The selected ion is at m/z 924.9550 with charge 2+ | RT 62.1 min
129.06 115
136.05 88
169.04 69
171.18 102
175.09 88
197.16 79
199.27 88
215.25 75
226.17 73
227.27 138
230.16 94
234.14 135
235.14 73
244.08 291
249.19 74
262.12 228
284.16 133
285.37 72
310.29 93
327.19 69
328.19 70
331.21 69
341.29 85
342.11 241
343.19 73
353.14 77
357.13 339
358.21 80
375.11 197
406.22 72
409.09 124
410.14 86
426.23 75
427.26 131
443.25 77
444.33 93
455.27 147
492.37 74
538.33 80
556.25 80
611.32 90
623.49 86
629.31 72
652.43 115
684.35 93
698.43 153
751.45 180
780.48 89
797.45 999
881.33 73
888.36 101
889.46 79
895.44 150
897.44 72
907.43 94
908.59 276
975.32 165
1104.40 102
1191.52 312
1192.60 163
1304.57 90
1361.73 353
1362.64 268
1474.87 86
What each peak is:
mz,ion
175.09,y1
492.37,y4
623.49,y5
751.45,y6
888.36,y7
975.32,y8
1104.40,y9
1191.52,y10
1304.57,y11
1361.73,y12
1474.87,y13
262.12,b2
375.11,b3
244.08,b2-H2O
357.13,b3-H2O
234.14,a2
358.21,b3-H2O 13C
1192.60,y10 13C
1362.64,y12 13C
Candidate peptides:
  C(cam)TLLGISESHQMGIFR - confident, 99%
Formula: C79H129N23O24S2; Source protein: Unconventional myosin-Va (MYO5A, Q9Y4I1); Organism: Homo sapiens; Neutral mass: 1847.895 Da; Cleavage: one end was not made by the enzyme; Residues whose order the peaks leave open: C1-T2, G13-F15

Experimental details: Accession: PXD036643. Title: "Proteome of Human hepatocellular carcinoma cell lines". Origin (species): Homo sapiens. Proteolytic enzyme: trypsin. Fragmentation was carried out by HCD, with Q Exactive HF as the instrument. The fragment scans are low resolution (about ±0.5 m/z).